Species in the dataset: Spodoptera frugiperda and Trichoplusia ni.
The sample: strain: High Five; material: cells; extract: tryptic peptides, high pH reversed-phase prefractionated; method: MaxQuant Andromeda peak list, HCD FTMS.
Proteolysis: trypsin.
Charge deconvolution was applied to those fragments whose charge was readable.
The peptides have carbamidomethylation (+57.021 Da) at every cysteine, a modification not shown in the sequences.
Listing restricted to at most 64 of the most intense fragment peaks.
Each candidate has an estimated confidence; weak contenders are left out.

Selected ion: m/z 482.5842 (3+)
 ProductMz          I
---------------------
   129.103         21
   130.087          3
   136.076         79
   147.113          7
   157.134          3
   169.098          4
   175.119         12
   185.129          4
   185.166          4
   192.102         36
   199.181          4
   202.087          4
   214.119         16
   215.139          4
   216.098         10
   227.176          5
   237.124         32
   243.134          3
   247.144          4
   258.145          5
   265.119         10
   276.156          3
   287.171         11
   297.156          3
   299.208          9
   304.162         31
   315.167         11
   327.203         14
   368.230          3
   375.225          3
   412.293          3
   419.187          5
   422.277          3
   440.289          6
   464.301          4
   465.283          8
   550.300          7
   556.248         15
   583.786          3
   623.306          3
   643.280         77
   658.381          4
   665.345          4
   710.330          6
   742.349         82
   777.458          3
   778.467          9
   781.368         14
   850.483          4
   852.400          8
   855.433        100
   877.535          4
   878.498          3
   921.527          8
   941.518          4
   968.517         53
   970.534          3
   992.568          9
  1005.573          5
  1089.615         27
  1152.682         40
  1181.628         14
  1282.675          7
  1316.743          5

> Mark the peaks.
ion	m/z
y1 +R	175.119
y2 +E	304.162
y3 +D	419.187
y4 +H	556.248
y5 +S	643.280
y6 +V	742.349
y7 +L	855.433
y8 +I	968.517
y11 +GGV	1181.628
y12 +T	1282.675
b2 +YT	265.119
a2	237.124
int(IL-28)	199.181
int(GGV)	214.119
int(TGG)	216.098
int(IL)	227.176
int(TGGV)	315.167
int(GGVI)	327.203
Y immonium	136.076

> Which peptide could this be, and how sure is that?
YTGGVILVSHDER - 99%